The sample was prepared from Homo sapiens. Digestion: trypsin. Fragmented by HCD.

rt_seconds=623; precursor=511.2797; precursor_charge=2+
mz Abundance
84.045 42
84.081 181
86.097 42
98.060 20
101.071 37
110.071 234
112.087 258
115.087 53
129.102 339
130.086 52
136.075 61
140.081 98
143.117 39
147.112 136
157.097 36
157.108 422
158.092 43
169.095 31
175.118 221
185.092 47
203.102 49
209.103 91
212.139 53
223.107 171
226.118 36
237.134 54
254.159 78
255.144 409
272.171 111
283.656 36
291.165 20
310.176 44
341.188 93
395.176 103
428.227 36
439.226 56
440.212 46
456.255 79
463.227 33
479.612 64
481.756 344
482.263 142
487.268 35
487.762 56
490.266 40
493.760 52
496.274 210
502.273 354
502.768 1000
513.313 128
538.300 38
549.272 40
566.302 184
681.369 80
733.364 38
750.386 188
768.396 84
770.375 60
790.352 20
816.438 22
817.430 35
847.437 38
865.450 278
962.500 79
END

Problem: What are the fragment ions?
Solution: 84.05 is immonium Q-NH3 | 101.07 is immonium Q | 112.09 is immonium R-NH3 | 157.10 is internal PS-CO | 157.11 is y1-H2O | 158.09 is y1-NH3 | 175.12 is y1 | 185.09 is internal PS | 226.12 is internal PQ | 237.13 is b2-NH3 | 254.16 is b2 | 255.14 is y2-NH3 | 272.17 is y2 | 283.66 is b5++ | 341.19 is b3 | 439.23 is y4-NH3 | 456.26 is y4 | 502.27 is parent-H2O++ | 502.77 is parent-NH3++ | 549.27 is b5-NH3 | 566.30 is b5 | 681.37 is y6 | 733.36 is b7-NH3 | 750.39 is b7 | 768.40 is y7 | 847.44 is b8 | 865.45 is y8

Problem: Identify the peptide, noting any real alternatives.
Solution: RPSPQPSPR [firm]

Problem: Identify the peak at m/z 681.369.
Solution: The ion y6 accounts for m/z 681.369: the last 6 residues (PQPSPR), charge 1+.

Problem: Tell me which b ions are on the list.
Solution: b2, b3, b5, b7 and b8.

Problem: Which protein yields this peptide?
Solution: Serine/arginine repetitive matrix protein 2 (SRRM2, Q9UQ35), residues 2700 to 2708.

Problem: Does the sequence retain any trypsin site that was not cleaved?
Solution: No, none.